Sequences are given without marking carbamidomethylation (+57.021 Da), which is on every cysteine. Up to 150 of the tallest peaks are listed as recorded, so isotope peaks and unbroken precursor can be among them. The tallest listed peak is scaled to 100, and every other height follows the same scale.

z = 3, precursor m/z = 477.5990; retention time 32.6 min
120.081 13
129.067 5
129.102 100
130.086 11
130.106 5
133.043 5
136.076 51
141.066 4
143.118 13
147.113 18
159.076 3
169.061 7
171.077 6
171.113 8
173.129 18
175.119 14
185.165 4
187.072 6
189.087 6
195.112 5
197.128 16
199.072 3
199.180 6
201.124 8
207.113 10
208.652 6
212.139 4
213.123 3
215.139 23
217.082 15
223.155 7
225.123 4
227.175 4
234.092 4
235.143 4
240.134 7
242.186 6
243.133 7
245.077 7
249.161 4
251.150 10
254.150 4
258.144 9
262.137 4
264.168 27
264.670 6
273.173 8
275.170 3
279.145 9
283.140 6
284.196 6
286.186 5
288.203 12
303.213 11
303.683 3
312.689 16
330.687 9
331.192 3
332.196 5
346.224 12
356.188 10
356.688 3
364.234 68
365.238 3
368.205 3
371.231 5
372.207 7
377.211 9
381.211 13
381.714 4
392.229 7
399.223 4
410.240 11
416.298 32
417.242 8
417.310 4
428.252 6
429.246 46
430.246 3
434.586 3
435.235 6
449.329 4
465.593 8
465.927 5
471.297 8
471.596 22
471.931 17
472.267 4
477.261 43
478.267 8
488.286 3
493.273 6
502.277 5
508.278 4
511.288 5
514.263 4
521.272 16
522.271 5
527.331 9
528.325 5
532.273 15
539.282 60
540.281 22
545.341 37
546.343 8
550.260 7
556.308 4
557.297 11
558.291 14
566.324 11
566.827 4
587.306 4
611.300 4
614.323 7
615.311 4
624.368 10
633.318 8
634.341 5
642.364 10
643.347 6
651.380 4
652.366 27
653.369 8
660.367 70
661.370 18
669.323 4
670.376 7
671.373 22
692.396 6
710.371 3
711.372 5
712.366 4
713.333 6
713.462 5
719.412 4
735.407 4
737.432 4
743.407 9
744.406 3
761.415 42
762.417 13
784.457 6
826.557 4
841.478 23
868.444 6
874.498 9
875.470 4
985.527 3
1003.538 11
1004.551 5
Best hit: EGLKEITDEIRK (secure)
PTMs: none
Theoretical neutral mass: 1429.7777 Da
Share of listed intensity explained: 56%
Stretches of unproven order: none
Labelled peaks: y1-H2O at 129.102; y1-NH3 at 130.086; y1-H2O M+1 at 130.106; y1 at 147.113; a2 at 159.076; b2-H2O at 169.061; b2 at 187.072; internal TD-CO at 189.087; internal IT-H2O at 197.128; internal TD-H2O at 199.072; y3²⁺ at 208.652; internal IT at 215.139; internal TD at 217.082; internal EI-H2O at 225.123; internal KE-H2O at 240.134; internal LK at 242.186; internal EI at 243.133; internal DE at 245.077; internal KE at 258.144; y4-H2O²⁺ at 264.168; y4-H2O²⁺ M+1 at 264.670; y4²⁺ at 273.173; y2-NH3 at 286.186; y2 at 303.213; y5²⁺ at 330.687; internal LKE at 371.231; y6-H2O²⁺ at 372.207; b7-H2O²⁺ at 377.211; y6²⁺ at 381.211; y6²⁺ M+1 at 381.714; b4-H2O at 410.240; y3 at 416.298; b4 at 428.252; y7-NH3²⁺ at 429.246; y11³⁺ at 434.586; precursor-H2O³⁺ at 471.596; precursor-H2O³⁺ M+1 at 471.931; precursor-H2O³⁺ M+2 at 472.267; y8-H2O²⁺ at 493.273; y8²⁺ at 502.277; internal DEIR at 514.263; y4-H2O at 527.331; b5-H2O at 539.282; b5-H2O M+1 at 540.281; y4 at 545.341; y4 M+1 at 546.343; b5 at 557.297; y9²⁺ at 566.324; y9²⁺ M+1 at 566.827; y5-H2O at 642.364; y5-NH3 at 643.347; y11²⁺ at 651.380; b6-H2O at 652.366; b6-H2O M+1 at 653.369; y5 at 660.367; y5 M+1 at 661.370; b6 at 670.376; y6-H2O at 743.407; y6-H2O M+1 at 744.406; y6 at 761.415; y6 M+1 at 762.417; b8-H2O at 868.444; y7 at 874.498; y8-H2O at 985.527; y8 at 1003.538
Likely interfering peptide: LGIIEPGQK (2+, m/z 477.78): b2 at 171.113; y2 at 275.170; b3 at 284.196; y3 at 332.196; y5 at 558.291; y6 at 671.373; y7 at 784.457; y8 at 841.478

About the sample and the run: Experimental condition: organism: Metallosphaera javensis; material: whole cells; treatment: none (host monoculture). The proteins had been digested by trypsin. Fragmentation was carried out by HCD, with Orbitrap Exploris 480 as the instrument.